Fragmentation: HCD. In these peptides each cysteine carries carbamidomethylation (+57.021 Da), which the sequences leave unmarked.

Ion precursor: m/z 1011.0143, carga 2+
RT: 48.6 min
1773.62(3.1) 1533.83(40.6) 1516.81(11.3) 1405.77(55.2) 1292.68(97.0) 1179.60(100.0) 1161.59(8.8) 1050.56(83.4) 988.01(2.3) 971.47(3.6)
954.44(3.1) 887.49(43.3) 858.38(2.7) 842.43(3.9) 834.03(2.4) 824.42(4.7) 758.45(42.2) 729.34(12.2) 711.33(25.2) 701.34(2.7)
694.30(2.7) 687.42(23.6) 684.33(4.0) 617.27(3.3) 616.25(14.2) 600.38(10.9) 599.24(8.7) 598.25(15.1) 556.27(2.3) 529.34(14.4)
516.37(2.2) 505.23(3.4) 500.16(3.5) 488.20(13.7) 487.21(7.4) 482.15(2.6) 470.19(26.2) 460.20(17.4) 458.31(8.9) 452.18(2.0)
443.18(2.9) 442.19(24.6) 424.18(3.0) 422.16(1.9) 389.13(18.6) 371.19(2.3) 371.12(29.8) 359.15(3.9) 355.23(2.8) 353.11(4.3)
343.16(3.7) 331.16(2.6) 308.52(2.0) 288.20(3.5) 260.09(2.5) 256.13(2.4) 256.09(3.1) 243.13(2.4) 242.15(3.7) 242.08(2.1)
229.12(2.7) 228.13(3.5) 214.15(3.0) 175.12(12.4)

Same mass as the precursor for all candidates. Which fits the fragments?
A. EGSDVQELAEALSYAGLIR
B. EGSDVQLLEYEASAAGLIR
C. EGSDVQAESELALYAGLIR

B.

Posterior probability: 0.99
What each peak is: y1 = 175.12, y2 = 288.20, y4 = 458.31, y5 = 529.34, y6 = 600.38, y7 = 687.42, y8 = 758.45, y9 = 887.49, y10 = 1050.56, y11 = 1179.60, y12 = 1292.68, y13 = 1405.77, y14 = 1533.83, b4 = 389.13, b5 = 488.20, b6 = 616.25, b7 = 729.34, b8 = 842.43, b9 = 971.47, y11-H2O = 1161.59, y14-NH3 = 1516.81, b3-H2O = 256.09, b4-H2O = 371.12, b5-H2O = 470.19, b6-H2O = 598.25, b7-H2O = 711.33, b8-H2O = 824.42, b9-NH3 = 954.44, a5 = 460.20, int(QL-CO) = 214.15, int(VQ) = 228.13, int(GSD-H2O) = 242.08, int(QL) = 242.15, int(LE) = 243.13, int(GSD) = 260.09, int(DVQ) = 343.16, int(QLL) = 355.23, int(GSDV) = 359.15